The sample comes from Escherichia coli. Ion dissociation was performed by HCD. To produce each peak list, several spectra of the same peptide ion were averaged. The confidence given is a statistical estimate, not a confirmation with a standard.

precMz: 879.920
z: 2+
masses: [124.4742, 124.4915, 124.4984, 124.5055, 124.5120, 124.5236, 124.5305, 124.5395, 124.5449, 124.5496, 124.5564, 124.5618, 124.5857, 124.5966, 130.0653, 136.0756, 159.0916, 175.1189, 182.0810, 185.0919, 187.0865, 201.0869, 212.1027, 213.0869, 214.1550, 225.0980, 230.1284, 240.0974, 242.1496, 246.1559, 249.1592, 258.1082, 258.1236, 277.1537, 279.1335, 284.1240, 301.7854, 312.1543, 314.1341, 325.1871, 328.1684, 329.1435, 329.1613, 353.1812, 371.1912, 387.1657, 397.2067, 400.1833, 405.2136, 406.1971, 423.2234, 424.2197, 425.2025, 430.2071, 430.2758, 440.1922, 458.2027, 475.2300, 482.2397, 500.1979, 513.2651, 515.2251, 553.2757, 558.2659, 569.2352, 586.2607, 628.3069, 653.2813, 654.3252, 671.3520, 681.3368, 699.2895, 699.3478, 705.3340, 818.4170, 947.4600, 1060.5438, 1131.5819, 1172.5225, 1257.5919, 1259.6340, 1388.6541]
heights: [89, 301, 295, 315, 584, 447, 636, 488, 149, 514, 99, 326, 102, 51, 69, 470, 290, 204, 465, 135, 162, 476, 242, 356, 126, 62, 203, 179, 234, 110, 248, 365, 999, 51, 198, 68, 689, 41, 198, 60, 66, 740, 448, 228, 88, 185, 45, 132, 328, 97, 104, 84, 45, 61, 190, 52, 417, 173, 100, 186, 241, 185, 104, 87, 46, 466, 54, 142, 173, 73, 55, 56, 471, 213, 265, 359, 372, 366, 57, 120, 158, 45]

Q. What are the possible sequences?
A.
1. PDTGEQALEIC[+57.0215]DALAR | 99%

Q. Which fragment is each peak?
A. {"y(1)": 175.1189, "a(2)": 185.0919, "b(2)": 213.0869, "y(2)": 246.1559, "b(3)": 314.1341, "y(4)": 430.2758, "b(5)": 500.1979, "b(7)": 699.2895, "y(6)": 705.3340, "y(7)": 818.4170, "y(8)": 947.4600, "y(9)": 1060.5438, "y(10)": 1131.5819, "y(11)": 1259.6340}

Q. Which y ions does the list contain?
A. y1, y2, y4, y6, y7, y8, y9, y10 and y11.

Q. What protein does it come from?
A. Protein RecA (recA, P0A7G6), residues 120 to 135.

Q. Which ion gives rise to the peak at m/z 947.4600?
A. The ion at m/z 947.4600 is y(8), corresponding to the last 8 residues (EICDALAR), charge 1+.

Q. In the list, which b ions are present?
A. b2, b3, b5 and b7.